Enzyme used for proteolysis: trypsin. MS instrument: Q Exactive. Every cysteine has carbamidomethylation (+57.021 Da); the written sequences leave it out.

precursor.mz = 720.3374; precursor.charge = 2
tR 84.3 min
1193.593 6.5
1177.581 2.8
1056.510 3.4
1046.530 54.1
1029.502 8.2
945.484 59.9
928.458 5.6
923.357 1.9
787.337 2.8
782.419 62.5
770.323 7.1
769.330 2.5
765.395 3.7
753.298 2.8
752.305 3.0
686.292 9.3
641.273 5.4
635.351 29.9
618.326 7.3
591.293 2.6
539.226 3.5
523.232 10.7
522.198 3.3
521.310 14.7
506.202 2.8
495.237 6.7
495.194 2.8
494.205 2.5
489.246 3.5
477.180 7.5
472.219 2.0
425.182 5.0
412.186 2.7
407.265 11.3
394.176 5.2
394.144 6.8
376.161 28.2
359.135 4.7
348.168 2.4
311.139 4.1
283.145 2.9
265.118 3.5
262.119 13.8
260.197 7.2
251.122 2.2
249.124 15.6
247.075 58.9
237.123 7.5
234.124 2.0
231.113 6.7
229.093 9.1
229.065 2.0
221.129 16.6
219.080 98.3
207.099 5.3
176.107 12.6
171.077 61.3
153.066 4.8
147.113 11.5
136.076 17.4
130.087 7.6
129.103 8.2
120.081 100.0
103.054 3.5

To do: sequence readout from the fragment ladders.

With a charge of 2+, the precursor at m/z 720.3374 amounts to 1438.660 Da as a neutral molecule.

Starting from water plus a proton (19.018), the y series reads from the C-terminus:
y1 147.113: +128.095 = K
y2 260.197: +113.084 = L/I
y3 407.265: +147.068 = F
y4 521.310: +114.045 = N
y5 635.351: +114.041 = N
y6 782.419: +147.068 = F
y7 945.484: +163.065 = Y
y8 1046.530: +101.046 = T
y9 1193.593: +147.063 = F
The gap from the last y ion to the whole peptide (MH+) is 246.07, which corresponds to a gap that may be D + M (this step gives no order)

Series: b; read from: N-terminus; start: a proton (1.007):
b2 247.075: +246.068 = a gap that may be D + M (this step gives no order)
b3 394.144: +147.069 = F
b4 495.194: +101.050 = T

Result: [246.068 Da]FTYFNNFLK, incomplete where a mass is shown. L = Leu or Ile.

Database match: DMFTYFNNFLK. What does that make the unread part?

- DM: calculated 246.067, observed 246.068
Calculated mass 1438.659 Da; observed 1438.660 Da.

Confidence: 99%
Annotated peaks:
- 147.113: y1
- 260.197: y2
- 407.265: y3
- 521.310: y4
- 635.351: y5
- 782.419: y6
- 945.484: y7
- 1046.530: y8
- 1193.593: y9
- 247.075: b2
- 394.144: b3
- 495.194: b4
- 129.103: y1-H2O
- 130.087: y1-NH3
- 618.326: y5-NH3
- 765.395: y6-NH3
- 928.458: y7-NH3
- 1029.502: y8-NH3
- 229.065: b2-H2O
- 477.180: b4-H2O
- 219.080: a2
- 221.129: internal FT-CO
- 229.093: internal NN
- 231.113: internal FT-H2O
- 234.124: internal FN-CO
- 237.123: internal TY-CO
- 249.124: internal FT
- 262.119: internal FN
- 265.118: internal TY
- 283.145: internal YF-CO
- 311.139: internal YF
- 376.161: internal FNN
- 394.176: internal FTY-H2O
- 412.186: internal FTY
- 425.182: internal YFN
- 489.246: internal NNFL
- 523.232: internal FNNF
- 539.226: internal YFNN
- 120.081: imm F
- 136.076: imm Y